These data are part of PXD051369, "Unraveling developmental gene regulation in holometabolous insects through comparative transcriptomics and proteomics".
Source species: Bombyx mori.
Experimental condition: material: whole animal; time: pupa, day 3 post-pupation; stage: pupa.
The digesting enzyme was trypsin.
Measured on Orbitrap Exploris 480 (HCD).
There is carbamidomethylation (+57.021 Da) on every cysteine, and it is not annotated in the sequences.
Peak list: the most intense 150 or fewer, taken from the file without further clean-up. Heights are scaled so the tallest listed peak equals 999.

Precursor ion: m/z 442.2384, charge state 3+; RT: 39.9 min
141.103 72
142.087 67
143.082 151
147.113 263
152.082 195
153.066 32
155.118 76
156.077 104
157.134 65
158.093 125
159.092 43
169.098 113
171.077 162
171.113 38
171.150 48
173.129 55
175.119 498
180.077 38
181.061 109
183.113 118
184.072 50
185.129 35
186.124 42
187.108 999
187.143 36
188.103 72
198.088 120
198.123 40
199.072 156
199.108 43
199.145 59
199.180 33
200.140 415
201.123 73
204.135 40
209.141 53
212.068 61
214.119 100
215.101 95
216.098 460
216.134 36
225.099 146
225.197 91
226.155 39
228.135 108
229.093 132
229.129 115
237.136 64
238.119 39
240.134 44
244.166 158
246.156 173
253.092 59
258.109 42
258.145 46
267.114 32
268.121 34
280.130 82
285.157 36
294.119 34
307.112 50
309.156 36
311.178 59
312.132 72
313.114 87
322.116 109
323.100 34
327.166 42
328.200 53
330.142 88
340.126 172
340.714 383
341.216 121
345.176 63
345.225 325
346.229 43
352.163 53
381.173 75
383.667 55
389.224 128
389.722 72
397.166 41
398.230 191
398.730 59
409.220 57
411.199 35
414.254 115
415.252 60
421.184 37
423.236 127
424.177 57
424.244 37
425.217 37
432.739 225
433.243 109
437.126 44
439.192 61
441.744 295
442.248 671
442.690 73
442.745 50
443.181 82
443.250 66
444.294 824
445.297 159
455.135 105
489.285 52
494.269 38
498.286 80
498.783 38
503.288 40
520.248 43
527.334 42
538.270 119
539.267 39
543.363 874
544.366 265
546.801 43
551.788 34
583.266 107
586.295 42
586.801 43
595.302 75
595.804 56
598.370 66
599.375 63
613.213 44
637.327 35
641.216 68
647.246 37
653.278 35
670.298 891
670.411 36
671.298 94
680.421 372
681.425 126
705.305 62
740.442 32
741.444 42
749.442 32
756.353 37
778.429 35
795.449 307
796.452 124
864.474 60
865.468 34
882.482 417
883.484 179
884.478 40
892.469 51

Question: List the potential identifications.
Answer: TNNLSN[Deamidated]HVVVAR, probability 0.99

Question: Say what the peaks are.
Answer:
158.093	y1-NH3
171.113	internal VA
171.150	internal VV-CO
173.129	internal LS-CO
175.119	y1
183.113	internal LS-H2O
188.103	a2
198.088	b2-H2O
199.072	b2-NH3
199.145	internal VV
200.140	internal NL-CO
201.123	internal LS
209.141	internal HV-CO
216.098	b2
225.099	internal N[Deamidated]H-CO
228.135	internal NL
229.093	internal NN
229.129	y2-NH3
237.136	internal HV
246.156	y2
253.092	internal N[Deamidated]H
312.132	b3-H2O
313.114	b3-NH3
322.116	internal SN[Deamidated]H-H2O
328.200	y3-NH3
330.142	b3
340.126	internal SN[Deamidated]H
340.714	y6^2
341.216	y6^2 M+1
345.225	y3
346.229	y3 M+1
352.163	internal N[Deamidated]HV
398.230	y7^2
398.730	y7^2 M+1
425.217	b4-H2O
432.739	y8-H2O^2
433.243	y8-H2O^2 M+1
439.192	internal SN[Deamidated]HV
444.294	y4
445.297	y4 M+1
489.285	y9-H2O^2
498.286	y9^2
498.783	y9^2 M+1
543.363	y5
544.366	y5 M+1
680.421	y6
681.425	y6 M+1
778.429	y7-NH3
795.449	y7
796.452	y7 M+1
864.474	y8-H2O
882.482	y8
883.484	y8 M+1

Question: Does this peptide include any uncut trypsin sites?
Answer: None were missed.

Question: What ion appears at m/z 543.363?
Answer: The identity of the m/z 543.363 peak is y5: the last 5 residues (VVVAR), charge 1+.